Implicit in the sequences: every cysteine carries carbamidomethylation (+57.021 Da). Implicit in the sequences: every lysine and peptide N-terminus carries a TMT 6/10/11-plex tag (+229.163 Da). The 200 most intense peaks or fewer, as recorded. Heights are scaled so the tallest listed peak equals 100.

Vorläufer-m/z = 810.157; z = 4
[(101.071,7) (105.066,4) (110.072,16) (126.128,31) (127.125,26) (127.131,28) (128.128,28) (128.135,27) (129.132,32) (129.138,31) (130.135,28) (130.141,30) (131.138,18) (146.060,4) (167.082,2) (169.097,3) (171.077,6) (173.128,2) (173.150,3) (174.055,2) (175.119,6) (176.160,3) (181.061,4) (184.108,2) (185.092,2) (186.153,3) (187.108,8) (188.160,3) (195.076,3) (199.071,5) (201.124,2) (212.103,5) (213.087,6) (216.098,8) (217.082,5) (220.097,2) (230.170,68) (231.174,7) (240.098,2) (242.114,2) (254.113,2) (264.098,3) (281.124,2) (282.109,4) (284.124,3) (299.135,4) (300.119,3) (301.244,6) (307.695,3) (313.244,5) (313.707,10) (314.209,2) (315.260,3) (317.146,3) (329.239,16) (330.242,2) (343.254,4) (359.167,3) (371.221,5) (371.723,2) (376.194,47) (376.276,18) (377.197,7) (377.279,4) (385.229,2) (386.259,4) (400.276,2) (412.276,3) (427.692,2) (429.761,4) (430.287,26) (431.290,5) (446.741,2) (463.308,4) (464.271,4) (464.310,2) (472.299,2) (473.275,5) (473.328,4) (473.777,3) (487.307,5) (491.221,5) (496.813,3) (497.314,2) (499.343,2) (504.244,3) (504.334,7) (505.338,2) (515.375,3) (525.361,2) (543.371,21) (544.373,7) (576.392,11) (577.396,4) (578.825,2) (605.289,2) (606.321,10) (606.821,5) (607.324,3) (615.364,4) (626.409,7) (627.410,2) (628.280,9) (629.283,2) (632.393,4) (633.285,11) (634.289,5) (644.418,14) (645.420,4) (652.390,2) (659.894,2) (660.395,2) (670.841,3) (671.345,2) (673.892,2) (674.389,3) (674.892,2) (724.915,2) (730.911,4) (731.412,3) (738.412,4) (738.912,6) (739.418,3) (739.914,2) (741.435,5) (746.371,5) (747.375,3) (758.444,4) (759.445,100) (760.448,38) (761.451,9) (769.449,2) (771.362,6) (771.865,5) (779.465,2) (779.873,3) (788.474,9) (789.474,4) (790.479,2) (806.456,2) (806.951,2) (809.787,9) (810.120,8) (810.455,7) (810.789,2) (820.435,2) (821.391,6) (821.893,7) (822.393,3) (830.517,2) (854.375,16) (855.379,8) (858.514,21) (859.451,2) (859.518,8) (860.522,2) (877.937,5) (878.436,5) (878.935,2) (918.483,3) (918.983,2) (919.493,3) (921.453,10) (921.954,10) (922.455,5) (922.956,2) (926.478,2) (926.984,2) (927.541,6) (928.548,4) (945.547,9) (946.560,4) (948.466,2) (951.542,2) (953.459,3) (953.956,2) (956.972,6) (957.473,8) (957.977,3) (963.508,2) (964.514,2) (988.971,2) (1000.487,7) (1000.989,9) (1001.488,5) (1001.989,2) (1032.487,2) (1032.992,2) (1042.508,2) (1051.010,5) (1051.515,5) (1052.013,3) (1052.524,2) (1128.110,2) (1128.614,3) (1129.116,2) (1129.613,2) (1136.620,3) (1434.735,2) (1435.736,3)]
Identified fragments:
101.07  imm. Q
110.07  imm. H
126.13  tag reporter
127.13  tag reporter
127.13  tag reporter
128.13  tag reporter
128.14  tag reporter
129.13  tag reporter
129.14  tag reporter
130.14  tag reporter
130.14  tag reporter
131.14  tag reporter
169.10  internal VS-18
173.13  internal SL-28
175.12  y1
187.11  internal VS
199.07  internal TD-18
201.12  internal SL
216.10  internal SQ
217.08  internal TD
230.17  intact tag
231.17  intact tag iso1
299.14  internal SQT-18
301.24  a1
317.15  internal SQT
329.24  b1
330.24  b1 iso1
359.17  y4-17
376.19  y4
377.20  y4 iso1
412.28  b2-18
427.69  y8^2
430.29  b2
431.29  b2 iso1
487.31  internal EK
491.22  y5
515.38  a3
525.36  b3-18
543.37  b3
544.37  b3 iso1
606.32  y9^2
606.82  y9^2 iso1
607.32  y9^2 iso2
626.41  b4-18
627.41  b4-18 iso1
628.28  y6
629.28  y6 iso1
644.42  b4
645.42  b4 iso1
670.84  y10^2
671.35  y10^2 iso1
741.44  b5-18
759.45  b5
760.45  b5 iso1
761.45  b5 iso2
771.36  y11-17^2
771.87  y11-17^2 iso1
779.87  y11^2
830.52  a6
854.38  y8
855.38  y8 iso1
858.51  b6
859.52  b6 iso1
860.52  b6 iso2
921.45  y14-64^2
921.95  y14-64^2 iso1
922.46  y14-64^2 iso2
922.96  y14-64^2 iso3
927.54  b7-18
928.55  b7-18 iso1
945.55  b7
953.46  y14^2
953.96  y14^2 iso1
956.97  y15-64^2
957.47  y15-64^2 iso1
957.98  y15-64^2 iso2
988.97  y15^2
1000.49  y16-64^2
1000.99  y16-64^2 iso1
1001.49  y16-64^2 iso2
1001.99  y16-64^2 iso3
1032.49  y16^2
1032.99  y16^2 iso1
Candidate: VTLTDVSQTSASLM(+15.99)W(+31.99)EKPEHDGGSR
Probability correct: 90%
Next best: none
Mods: oxidation on M14 and dioxidation on W15; Formula: C131[13C]8H223N35[15N]2O49S; Theoretical neutral mass: 3236.6025 Da; Explained intensity: 70%; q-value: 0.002; Protein's organism: Mus musculus; Precursor neutral mass: 3236.599 Da; Order not shown by the fragments: Q8-T9, S12-M14, P18-E19, G22-S24

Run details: Derived from Mus musculus. The enzyme used for digestion was trypsin. Instrument and fragmentation method: Q Exactive, HCD.